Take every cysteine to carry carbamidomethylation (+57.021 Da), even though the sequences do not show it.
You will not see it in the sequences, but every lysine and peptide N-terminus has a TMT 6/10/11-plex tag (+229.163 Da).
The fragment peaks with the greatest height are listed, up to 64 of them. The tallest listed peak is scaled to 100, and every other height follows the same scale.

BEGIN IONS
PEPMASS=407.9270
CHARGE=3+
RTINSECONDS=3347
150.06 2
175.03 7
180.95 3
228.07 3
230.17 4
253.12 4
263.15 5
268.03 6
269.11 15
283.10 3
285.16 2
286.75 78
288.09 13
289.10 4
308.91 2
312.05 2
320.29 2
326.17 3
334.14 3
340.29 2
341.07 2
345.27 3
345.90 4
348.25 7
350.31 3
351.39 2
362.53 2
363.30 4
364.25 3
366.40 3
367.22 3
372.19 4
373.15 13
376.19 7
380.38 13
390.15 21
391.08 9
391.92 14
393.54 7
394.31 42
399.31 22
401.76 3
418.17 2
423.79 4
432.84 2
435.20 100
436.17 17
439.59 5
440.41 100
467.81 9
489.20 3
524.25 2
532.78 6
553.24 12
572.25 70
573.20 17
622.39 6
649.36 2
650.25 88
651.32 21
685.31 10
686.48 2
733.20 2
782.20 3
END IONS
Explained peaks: [(175.03, "y1"), (269.11, "b3(2+)"), (286.75, "y4(2+)"), (288.09, "y2"), (391.92, "y6(2+)"), (394.31, "b5(2+)"), (418.17, "y3-NH3"), (435.20, "y3"), (436.17, "y3 isotope"), (440.41, "b2"), (467.81, "b6(2+)"), (524.25, "b7(2+)"), (572.25, "y4"), (573.20, "y4 isotope"), (650.25, "b4"), (651.32, "b4 isotope"), (685.31, "y5"), (686.48, "y5 isotope")]
Possible sequences:
1) PLPLHFLR, probability 0.99
Precursor mass error: -0.4 ppm
Share of listed intensity explained: 73%
Cleavages seen: 6 of 7
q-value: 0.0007

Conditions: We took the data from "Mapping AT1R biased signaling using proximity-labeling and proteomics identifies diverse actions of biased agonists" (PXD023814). The sample analysed here came from Homo sapiens. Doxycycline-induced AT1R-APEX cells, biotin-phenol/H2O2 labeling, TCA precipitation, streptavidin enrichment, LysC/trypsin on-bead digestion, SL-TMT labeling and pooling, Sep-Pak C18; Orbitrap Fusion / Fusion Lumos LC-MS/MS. Recorded for this sample: material: cells (streptavidin-enriched proximity-labeled proteins); genotype: doxycycline-inducible AT1R-APEX overexpression; extract: biotin-streptavidin enrichment; method: TMT multiplexed labeling, Orbitrap. Proteins were digested with trypsin. The spectra were recorded with CID fragmentation. The fragment scans are low resolution (about ±0.5 m/z).